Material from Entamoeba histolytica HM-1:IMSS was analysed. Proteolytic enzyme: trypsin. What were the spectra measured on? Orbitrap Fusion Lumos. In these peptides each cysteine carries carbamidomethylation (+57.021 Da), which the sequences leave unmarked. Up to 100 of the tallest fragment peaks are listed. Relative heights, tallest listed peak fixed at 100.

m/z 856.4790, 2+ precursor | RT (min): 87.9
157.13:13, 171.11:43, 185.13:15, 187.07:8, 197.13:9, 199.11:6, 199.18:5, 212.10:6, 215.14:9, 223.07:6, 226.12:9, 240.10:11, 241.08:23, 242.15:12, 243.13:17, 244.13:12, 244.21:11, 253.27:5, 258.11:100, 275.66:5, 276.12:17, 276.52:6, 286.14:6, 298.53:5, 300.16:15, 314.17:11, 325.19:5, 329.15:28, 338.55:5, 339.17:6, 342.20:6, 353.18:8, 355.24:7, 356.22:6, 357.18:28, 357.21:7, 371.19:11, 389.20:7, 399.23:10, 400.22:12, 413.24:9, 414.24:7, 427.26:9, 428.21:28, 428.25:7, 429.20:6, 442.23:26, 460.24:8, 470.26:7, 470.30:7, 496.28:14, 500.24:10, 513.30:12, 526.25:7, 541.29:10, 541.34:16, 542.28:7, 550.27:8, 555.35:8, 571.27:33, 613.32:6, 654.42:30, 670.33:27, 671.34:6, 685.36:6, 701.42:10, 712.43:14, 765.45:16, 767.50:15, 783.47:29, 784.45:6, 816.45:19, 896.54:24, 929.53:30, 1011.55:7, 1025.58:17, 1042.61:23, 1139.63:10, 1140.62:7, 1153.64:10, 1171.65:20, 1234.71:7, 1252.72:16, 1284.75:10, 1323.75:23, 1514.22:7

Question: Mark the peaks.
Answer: 276.12 is y2, 389.20 is y3, 460.24 is y4, 701.42 is y6, 816.45 is y7, 929.53 is y8, 1042.61 is y9, 1171.65 is y10, 1284.75 is y11, 171.11 is b2, 242.15 is b3, 357.18 is b4, 428.21 is b5, 541.29 is b6, 670.33 is b7, 1139.63 is b11, 1252.72 is b12, 1323.75 is b13, 258.11 is y2-H2O, 371.19 is y3-H2O, 442.23 is y4-H2O, 1025.58 is y9-NH3, 513.30 is y9-NH3++, 1153.64 is y10-H2O, 339.17 is b4-H2O, 1234.71 is b12-H2O, 400.22 is a5, 157.13 is int AL-CO, 185.13 is int AL, 187.07 is int AD, 215.14 is int LE-CO, 243.13 is int LE, 244.13 is int DK, 300.16 is int DAL, 314.17 is int ALE, 329.15 is int AADA, 342.20 is int ILD, 356.22 is int LEI, 357.21 is int LDK, 427.26 is int ALEI, 428.25 is int DKLA, 429.20 is int DALE, 470.30 is int ILDK

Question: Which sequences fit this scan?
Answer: VAADALEILDKLALEQ
Certainty: near certain
Alternative assignments: none in contention